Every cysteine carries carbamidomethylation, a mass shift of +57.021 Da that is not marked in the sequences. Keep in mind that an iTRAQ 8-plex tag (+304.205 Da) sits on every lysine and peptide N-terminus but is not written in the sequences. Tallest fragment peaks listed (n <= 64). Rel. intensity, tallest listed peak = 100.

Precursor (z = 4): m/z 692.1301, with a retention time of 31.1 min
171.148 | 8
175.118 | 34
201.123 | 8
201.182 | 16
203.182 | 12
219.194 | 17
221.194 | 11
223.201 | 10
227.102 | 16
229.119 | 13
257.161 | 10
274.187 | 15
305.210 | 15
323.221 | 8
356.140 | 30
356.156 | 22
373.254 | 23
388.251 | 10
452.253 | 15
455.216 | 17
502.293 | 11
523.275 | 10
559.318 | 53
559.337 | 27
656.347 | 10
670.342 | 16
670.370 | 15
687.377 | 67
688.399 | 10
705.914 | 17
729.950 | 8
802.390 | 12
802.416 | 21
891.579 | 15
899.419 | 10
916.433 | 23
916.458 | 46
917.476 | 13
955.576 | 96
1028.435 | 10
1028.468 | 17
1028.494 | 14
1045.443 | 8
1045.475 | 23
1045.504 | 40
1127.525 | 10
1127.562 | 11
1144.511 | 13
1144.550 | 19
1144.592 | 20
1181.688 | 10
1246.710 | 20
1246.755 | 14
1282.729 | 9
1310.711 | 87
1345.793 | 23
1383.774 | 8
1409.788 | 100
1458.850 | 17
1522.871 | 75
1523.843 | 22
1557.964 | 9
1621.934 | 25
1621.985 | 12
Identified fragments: y1 at 175.118, y2 at 274.187, y3 at 373.254, y4 at 502.293, y5 at 559.318, y6 at 687.377, y7 at 802.416, y8 at 916.458, y9 at 1045.504, y10 at 1144.550, b1 at 452.253, b2 at 523.275, b3 at 955.576, b5 at 1181.688, b6 at 1310.711, b7 at 1409.788, b8 at 1522.871, b9 at 1621.934, y2-NH3 at 257.161, y6-NH3 at 670.342, y8-NH3 at 899.419, y9-NH3 at 1028.468, y10-NH3 at 1127.525, b3-CH4SO at 891.579, b7-CH4SO at 1345.793, a6 at 1282.729, int EV-CO at 201.123, int PE at 227.102, int EV at 229.119, int PEEV at 455.216, cleaved tag at 305.210
ID: M(ox)AKPEEVLVVENDQGEVVR
Estimated probability: 99%
Other contenders: nothing close
Formula: C105[13C]14H201N31[15N]2O39S
Theoretical neutral mass: 2764.4891 Da
Share of listed intensity explained: 66%
Cleavages seen: 17 of 18
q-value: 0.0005
Observed mass: 2764.491 Da
Order not shown by the fragments: P4-E5

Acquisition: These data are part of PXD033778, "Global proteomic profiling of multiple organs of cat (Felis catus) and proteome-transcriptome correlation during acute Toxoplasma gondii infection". Source species: Felis catus. Digest: trypsin. Instrument | TripleTOF 5600.